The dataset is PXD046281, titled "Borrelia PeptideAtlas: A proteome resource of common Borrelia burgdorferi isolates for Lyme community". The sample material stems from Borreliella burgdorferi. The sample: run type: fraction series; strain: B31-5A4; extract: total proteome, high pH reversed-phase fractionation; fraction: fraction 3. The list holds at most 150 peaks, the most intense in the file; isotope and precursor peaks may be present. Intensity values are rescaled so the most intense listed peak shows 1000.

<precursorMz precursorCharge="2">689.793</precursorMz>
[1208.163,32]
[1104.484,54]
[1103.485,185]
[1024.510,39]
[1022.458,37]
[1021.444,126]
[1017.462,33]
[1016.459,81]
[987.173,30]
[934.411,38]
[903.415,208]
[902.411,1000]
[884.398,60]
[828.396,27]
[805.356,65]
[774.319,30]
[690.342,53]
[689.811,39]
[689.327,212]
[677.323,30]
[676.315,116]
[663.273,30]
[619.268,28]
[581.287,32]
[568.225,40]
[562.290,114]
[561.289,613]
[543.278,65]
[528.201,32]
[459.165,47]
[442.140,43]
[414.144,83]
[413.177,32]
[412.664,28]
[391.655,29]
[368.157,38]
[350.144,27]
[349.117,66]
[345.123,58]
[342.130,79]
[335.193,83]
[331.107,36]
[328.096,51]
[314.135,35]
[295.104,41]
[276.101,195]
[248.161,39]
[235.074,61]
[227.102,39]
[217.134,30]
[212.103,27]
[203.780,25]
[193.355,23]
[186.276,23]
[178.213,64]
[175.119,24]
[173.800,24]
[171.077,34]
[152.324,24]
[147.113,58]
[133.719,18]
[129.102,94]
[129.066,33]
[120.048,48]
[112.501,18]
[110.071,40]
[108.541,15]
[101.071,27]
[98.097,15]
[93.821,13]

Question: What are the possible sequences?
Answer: {"GAM(+15.99)SNPEDPESTK": 0.99}

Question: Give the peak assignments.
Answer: 101.071 -> a2 | 129.066 -> b2 | 129.102 -> y1-H2O | 147.113 -> y1 | 212.103 -> b3-CH4SO | 227.102 -> internal-PE | 235.074 -> internal-M(+15.99)S | 248.161 -> y2 | 276.101 -> b3 | 314.135 -> internal-PES | 331.107 -> internal-M(+15.99)SN-H2O | 335.193 -> y3 | 342.130 -> internal-PED | 345.123 -> b4-H2O | 349.117 -> internal-M(+15.99)SN | 413.177 -> b5-CH4SO | 459.165 -> b5-H2O | 543.278 -> y5-H2O | 561.289 -> y5 | 562.290 -> y5 isotope | 568.225 -> internal-PEDPE | 676.315 -> y6 | 677.323 -> y6 isotope | 805.356 -> y7 | 884.398 -> y8-H2O | 902.411 -> y8 | 903.415 -> y8 isotope | 1016.459 -> y9 | 1017.462 -> y9 isotope | 1103.485 -> y10 | 1104.484 -> y10 isotope

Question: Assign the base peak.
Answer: The signal at m/z 902.411 corresponds to y8, namely the last 8 residues (PEDPESTK), charge 1+.

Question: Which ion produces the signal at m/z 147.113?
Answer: m/z 147.113 is due to y1, that is, the last residue (K), charge 1+.